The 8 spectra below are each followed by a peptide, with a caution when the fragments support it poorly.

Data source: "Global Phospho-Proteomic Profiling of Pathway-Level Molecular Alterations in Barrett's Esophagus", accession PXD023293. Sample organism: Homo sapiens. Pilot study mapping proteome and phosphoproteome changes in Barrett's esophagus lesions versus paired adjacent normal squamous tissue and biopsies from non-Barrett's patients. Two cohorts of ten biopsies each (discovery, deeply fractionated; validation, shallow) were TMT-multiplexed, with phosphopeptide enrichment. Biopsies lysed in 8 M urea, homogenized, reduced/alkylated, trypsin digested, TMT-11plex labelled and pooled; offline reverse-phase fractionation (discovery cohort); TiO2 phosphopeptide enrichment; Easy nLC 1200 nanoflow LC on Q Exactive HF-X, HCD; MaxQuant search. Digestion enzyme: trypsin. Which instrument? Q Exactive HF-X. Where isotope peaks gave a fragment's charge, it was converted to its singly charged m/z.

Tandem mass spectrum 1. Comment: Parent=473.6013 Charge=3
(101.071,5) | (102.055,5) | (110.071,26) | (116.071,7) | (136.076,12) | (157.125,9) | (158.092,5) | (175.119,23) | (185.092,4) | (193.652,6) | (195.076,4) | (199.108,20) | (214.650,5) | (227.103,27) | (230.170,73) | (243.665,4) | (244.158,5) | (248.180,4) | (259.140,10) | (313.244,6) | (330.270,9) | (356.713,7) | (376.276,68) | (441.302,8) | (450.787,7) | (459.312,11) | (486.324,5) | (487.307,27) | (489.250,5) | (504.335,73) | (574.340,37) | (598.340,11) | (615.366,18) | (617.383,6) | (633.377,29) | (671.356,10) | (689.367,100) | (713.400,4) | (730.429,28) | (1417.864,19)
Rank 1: (tmt)-KTDDPEQK(tmt)
P(correct): 75%
Other contenders: K(tmt)TDDPEQK(tmt), 25%
The fragments leave the site open.
Marked peaks, taking the likeliest candidate:
- 689.367: b4
- 504.335: y2
- 230.170: tag ion
- 376.276: y1
- 574.340: b3
- 633.377: y3
- 730.429: y4
- 227.103: int. PE
- 487.307: y2-NH3
- 199.108: int. PE-CO
- 615.366: y3-H2O
- 459.312: b2
- 671.356: b4-H2O
- 330.270: a1
- 441.302: b2-H2O
- 356.713: y4-H2O++
- 102.055: immonium E
- 101.071: immonium Q
- 486.324: y2-H2O
- 244.158: y2-NH3++
- 713.400: y4-NH3

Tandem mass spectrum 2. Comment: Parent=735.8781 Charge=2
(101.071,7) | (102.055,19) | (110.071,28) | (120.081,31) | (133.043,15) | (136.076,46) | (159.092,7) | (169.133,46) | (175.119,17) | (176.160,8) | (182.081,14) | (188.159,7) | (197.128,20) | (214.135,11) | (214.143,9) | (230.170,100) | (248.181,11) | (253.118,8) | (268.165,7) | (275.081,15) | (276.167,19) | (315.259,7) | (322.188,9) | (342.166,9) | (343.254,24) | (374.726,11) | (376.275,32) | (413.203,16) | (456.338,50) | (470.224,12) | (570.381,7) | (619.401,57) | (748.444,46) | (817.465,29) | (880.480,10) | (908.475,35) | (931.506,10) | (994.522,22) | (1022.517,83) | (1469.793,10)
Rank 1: (tmt)-LLYEC(cam)NPVAY
P(correct): 99%
Marked peaks:
- 230.170: tag ion
- 1022.517: b6
- 619.401: b3
- 456.338: b2
- 136.076: immonium Y
- 748.444: b4
- 169.133: int. PV-CO
- 908.475: b5
- 343.254: b1
- 994.522: a6
- 197.128: int. PV
- 102.055: immonium E
- 133.043: immonium C(cam)
- 275.081: int. C(cam)N
- 182.081: y1
- 880.480: a5
- 253.118: y2
- 315.259: a1
- 268.165: int. PVA

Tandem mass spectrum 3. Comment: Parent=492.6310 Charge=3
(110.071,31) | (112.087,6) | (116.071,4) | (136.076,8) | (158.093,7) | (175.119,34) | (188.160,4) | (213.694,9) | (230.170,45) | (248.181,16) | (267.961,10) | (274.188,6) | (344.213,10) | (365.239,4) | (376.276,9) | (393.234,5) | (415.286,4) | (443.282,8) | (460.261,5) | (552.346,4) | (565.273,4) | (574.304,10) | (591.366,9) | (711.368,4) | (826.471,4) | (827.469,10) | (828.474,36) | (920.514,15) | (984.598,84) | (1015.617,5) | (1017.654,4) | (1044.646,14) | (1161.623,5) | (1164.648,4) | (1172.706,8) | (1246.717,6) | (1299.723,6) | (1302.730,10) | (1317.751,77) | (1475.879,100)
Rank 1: (tmt)-TENLK(tmt)QQR as its M+1 isotope
P(correct): 80%
Other contenders: another sequence or form, 20%
Marked peaks:
- 230.170: tag ion
- 175.119: y1
- 1044.646: b5
- 574.304: b3
- 1172.706: b6
- 158.093: y1-NH3
- 112.087: immonium R-NH3
- 460.261: b2
- 1015.617: y6

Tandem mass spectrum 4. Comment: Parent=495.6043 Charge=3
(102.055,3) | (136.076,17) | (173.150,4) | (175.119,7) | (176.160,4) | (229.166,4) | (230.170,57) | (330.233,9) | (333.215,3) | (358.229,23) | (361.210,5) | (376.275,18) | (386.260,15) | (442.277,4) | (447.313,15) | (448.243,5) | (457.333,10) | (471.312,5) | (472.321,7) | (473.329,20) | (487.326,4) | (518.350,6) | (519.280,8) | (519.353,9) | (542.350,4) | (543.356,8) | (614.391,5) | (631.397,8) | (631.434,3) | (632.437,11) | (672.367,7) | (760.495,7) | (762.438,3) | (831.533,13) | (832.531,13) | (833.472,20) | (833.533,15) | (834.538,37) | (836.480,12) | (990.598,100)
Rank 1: no reliable match

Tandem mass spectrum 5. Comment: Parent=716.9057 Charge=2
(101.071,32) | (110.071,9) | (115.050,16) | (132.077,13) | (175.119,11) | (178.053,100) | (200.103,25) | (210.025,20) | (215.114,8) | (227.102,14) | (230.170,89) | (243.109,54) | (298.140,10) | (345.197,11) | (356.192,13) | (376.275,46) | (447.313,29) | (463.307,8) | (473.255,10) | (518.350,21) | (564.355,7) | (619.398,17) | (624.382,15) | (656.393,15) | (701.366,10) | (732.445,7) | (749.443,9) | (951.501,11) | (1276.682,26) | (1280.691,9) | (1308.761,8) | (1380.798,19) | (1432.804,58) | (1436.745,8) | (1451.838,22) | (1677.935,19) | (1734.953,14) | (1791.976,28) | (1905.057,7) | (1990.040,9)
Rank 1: (tmt)-DQIDENLK(tmt)
P(correct): 60%
Other contenders: another sequence or form, 40%
Marked peaks:
- 230.170: tag ion
- 1432.804: p
- 376.275: y1
- 101.071: immonium Q
- 345.197: b1
- 701.366: b4
- 473.255: b2
- 732.445: y4

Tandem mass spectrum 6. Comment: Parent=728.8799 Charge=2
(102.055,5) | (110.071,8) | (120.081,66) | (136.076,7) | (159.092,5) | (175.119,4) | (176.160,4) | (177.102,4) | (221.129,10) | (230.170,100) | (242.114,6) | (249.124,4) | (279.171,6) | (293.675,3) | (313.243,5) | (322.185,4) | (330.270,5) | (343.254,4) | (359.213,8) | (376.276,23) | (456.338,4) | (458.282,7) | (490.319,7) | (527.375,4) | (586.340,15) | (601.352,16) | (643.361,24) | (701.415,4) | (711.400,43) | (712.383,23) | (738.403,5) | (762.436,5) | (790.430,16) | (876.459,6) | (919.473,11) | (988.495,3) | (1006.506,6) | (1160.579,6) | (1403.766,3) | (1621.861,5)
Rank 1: (tmt)-EVQGFESATFL
P(correct): 99%
Marked peaks:
- 230.170: tag ion
- 120.081: immonium F
- 643.361: b4
- 790.430: b5
- 586.340: b3
- 919.473: b6
- 359.213: b1
- 458.282: b2
- 279.171: y2
- 1006.506: b7
- 1160.579: b9-H2O
- 102.055: immonium E
- 762.436: a5
- 988.495: b7-H2O

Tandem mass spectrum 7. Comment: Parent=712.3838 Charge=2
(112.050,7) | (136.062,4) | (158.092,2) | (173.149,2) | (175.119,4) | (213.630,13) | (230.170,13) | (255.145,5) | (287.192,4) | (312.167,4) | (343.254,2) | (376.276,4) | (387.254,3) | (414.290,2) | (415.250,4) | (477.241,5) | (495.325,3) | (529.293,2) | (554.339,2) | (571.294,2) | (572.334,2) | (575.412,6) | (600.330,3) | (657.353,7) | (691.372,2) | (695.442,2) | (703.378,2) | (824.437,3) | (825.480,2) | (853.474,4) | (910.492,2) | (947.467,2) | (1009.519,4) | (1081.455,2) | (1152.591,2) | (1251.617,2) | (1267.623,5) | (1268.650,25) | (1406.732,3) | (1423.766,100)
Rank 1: (tmt)-GQGGAGPVGGQGPR
P(correct): 99%
Marked peaks:
- 1423.766: p
- 230.170: tag ion
- 657.353: b6
- 255.145: y2-NH3
- 1009.519: y12
- 175.119: y1
- 415.250: b2
- 853.474: b8
- 287.192: b1
- 312.167: y3-NH3
- 824.437: y9
- 600.330: b5
- 387.254: a2
- 529.293: b4
- 572.334: a5
- 703.378: p-H2O++
- 571.294: y6
- 158.092: y1-NH3
- 910.492: b9
- 1152.591: b12
- 825.480: a8

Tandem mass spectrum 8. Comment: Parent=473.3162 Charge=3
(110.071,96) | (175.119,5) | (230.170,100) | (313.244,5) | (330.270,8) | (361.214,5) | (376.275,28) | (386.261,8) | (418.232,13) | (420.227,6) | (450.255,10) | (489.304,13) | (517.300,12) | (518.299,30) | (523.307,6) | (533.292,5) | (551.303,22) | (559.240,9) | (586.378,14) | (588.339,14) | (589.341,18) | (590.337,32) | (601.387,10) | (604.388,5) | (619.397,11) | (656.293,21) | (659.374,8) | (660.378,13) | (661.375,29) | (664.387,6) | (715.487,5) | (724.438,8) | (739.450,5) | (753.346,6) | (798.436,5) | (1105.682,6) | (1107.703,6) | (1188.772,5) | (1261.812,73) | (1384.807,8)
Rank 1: (tmt)-GAK(tmt)VVEK(tmt)
P(correct): 30%
Other contenders: another sequence or form, 70%
Marked peaks:
- 230.170: tag ion
- 376.275: y1
- 586.378: y3-H2O
- 715.487: b3
- 604.388: y3